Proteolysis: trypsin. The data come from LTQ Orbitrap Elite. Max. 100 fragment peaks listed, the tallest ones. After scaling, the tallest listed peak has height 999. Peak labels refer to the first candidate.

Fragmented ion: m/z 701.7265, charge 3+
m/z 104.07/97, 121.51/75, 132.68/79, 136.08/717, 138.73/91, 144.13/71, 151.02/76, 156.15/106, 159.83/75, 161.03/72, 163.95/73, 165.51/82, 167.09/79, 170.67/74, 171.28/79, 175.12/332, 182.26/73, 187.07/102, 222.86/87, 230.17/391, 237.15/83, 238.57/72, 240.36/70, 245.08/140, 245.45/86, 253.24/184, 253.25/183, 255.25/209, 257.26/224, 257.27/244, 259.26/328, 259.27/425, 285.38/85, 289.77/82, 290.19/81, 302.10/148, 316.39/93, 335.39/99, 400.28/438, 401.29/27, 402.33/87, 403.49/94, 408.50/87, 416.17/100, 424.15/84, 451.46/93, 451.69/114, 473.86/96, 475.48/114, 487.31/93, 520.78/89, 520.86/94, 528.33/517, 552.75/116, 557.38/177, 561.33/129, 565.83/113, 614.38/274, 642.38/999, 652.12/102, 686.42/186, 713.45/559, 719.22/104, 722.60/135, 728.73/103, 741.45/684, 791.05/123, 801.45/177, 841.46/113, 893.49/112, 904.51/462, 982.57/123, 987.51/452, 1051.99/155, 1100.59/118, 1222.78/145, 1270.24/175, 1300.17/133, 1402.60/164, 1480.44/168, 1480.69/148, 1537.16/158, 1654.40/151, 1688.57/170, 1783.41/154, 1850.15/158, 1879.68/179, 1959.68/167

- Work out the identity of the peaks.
  175.12 -> y1 +R, 401.29 -> y3 +IL, 557.38 -> y5 +GV, 686.42 -> y6 +E, 801.45 -> y7 +D, 987.51 -> y9 +GE, 1100.59 -> y10 +L, 400.28 -> b2 +(+229.16)-GI, 528.33 -> b3 +Q, 642.38 -> b4 +N, 741.45 -> b5 +V, 904.51 -> b6 +Y, 614.38 -> a4, 713.45 -> a5, 302.10 -> internal GED, 136.08 -> Y immonium, 230.17 -> tag ion

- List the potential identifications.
  (+229.16)-GIQNVYVLGEDEGVILR (confidence 99%)

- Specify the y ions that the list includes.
  y1, y3, y5, y6, y7, y9 and y10.

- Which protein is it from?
  Major vault protein (MGAL_10B032723, A0A8B6C603), residues 371 to 387; it is shared, with other genes numbering 2.

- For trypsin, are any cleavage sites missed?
  Zero.